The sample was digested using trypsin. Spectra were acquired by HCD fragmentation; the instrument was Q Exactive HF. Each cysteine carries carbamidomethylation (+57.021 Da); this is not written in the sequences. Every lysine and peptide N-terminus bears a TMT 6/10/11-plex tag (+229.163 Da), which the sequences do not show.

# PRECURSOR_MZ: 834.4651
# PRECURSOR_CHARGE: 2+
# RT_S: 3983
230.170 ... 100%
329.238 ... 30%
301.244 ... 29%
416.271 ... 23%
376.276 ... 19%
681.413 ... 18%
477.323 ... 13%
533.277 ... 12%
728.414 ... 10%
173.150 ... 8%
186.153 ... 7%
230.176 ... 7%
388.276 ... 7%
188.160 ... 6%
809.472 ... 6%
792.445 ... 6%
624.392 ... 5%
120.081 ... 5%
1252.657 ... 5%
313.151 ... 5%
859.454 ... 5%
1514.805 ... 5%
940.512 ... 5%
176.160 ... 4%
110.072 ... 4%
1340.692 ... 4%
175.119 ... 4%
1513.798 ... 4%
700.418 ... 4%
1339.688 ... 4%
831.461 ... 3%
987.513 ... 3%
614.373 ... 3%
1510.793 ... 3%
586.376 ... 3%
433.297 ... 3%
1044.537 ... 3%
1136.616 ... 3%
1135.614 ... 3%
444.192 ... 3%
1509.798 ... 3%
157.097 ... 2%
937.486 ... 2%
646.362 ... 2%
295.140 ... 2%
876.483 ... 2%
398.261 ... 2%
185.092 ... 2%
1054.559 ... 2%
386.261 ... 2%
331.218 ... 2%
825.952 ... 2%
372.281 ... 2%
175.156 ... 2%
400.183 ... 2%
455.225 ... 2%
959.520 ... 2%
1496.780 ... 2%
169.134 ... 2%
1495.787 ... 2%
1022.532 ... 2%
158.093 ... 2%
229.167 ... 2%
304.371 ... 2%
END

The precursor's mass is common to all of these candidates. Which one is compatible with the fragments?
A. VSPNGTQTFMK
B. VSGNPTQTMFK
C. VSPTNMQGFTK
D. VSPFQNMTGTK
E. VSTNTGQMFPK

VSPTNMQGFTK (C).

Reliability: very high
Matched peaks: F immonium (120.081); internal-SP-CO (157.097); internal-SP (185.092); intact tag (230.170); internal-PTN-H2O (295.140); a1 (301.244); internal-PTN (313.151); b1 (329.238); y1 (376.276); a2 (388.276); b2-H2O (398.261); internal-SPTN (400.183); b2 (416.271); internal-PTNM (444.192); y2 (477.323); a4 (586.376); b4 (614.373); y3 (624.392); y4 (681.413); a5 (700.418); b5 (728.414); y5-NH3 (792.445); y5 (809.472); precursor-NH3++ (825.952); a6 (831.461); b6 (859.454); y6 (940.512); a7 (959.520); b7 (987.513); b8 (1044.537); y7 (1054.559); y9 (1252.657); y10 (1339.688); y10 13C (1340.692)